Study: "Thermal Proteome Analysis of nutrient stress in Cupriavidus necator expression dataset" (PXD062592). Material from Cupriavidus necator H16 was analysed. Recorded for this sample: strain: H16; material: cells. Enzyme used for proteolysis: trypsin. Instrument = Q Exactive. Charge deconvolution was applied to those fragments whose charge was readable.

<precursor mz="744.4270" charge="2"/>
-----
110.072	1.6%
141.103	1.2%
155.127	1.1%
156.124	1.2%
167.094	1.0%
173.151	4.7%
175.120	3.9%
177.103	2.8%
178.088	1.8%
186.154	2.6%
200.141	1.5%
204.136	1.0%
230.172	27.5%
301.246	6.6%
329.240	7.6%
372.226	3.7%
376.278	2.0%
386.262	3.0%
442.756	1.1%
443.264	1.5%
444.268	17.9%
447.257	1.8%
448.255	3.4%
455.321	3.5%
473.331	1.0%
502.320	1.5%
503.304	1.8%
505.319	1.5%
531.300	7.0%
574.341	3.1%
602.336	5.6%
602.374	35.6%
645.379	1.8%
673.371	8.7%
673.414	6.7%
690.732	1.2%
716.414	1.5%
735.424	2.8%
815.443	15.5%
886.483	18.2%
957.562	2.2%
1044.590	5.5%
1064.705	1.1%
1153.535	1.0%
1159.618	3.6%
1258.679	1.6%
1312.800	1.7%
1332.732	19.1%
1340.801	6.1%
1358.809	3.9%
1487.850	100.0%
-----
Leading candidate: (tmt)-VDSAAAAAPK(tmt)E
Confidence in the match: confident
Molecular formula: C59[13C]8H112N14[15N]2O21 | Monoisotopic mass: 1486.8397 Da | Precursor mass error: -0.2 ppm | Intensity explained: 80% | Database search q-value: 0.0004 | Measured neutral mass: 1486.839 Da | Residues the ladder does not order: none
Assignments:
| m/z | ion |
|---|---|
| 505.319 | y2 |
| 602.374 | y3 |
| 673.414 | y4 |
| 957.562 | y8 |
| 1044.590 | y9 |
| 1159.618 | y10 |
| 329.240 | b1 |
| 444.268 | b2 |
| 531.300 | b3 |
| 602.336 | b4 |
| 673.371 | b5 |
| 815.443 | b7 |
| 886.483 | b8 |
| 1340.801 | b10 |
| 301.246 | a1 |
| 503.304 | a3 |
| 574.341 | a4 |
| 645.379 | a5 |
| 1312.800 | a10 |
| 735.424 | precursor-H2O 2+ |
| 1487.850 | precursor |
| 455.321 | int(PK(tmt)) |
| 230.172 | tag ion |